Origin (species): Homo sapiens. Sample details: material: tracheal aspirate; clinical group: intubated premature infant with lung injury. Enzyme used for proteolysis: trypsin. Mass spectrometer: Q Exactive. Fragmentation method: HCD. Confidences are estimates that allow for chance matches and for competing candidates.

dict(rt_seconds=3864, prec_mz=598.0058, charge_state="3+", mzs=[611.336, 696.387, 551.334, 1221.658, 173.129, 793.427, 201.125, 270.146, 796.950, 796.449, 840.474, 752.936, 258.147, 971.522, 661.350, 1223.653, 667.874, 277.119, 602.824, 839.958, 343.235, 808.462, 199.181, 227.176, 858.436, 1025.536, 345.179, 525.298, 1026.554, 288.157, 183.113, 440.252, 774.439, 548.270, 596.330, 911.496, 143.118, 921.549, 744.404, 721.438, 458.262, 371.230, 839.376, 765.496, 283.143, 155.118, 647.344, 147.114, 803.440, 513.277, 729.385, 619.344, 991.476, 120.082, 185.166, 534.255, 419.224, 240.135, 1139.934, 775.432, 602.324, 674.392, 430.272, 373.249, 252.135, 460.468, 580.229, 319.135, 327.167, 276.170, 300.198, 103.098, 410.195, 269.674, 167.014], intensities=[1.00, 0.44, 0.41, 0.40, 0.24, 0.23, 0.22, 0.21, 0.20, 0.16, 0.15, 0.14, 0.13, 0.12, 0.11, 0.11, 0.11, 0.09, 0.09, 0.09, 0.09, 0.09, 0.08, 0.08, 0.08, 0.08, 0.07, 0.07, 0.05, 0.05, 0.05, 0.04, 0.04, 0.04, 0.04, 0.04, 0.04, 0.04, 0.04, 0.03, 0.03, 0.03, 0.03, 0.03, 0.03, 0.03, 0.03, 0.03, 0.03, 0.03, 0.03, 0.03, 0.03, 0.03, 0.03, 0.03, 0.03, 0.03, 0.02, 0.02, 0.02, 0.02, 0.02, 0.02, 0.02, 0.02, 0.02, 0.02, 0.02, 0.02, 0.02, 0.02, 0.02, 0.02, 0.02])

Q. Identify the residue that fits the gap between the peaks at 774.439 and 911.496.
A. The residue mass of histidine (H) is 137.059, which matches the gap of 137.057.

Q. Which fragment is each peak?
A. 147.114 (y1) | 419.224 (y4) | 548.270 (y5) | 661.350 (y6) | 774.439 (y7) | 911.496 (y8) | 1025.536 (y9) | 513.277 (y9++) | 1221.658 (y11) | 611.336 (y11++) | 667.874 (y12++) | 696.387 (y13++) | 752.936 (y14++) | 796.449 (y15++) | 839.958 (y16++) | 201.125 (b2) | 288.157 (b3) | 458.262 (b5) | 258.147 (y2-NH3) | 345.179 (y3-NH3) | 602.324 (y11-H2O++) | 602.824 (y11-NH3++) | 744.404 (y14-NH3++) | 183.113 (b2-H2O) | 270.146 (b3-H2O) | 440.252 (b5-H2O) | 173.129 (a2) | 199.181 (internal-LI-CO) | 227.176 (internal-LI) | 371.230 (internal-SLGI) | 796.950 (y15++ isotope)

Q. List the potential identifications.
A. LSSLGIPVNHLIEGSQK, 99%

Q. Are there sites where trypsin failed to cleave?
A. No missed cleavages.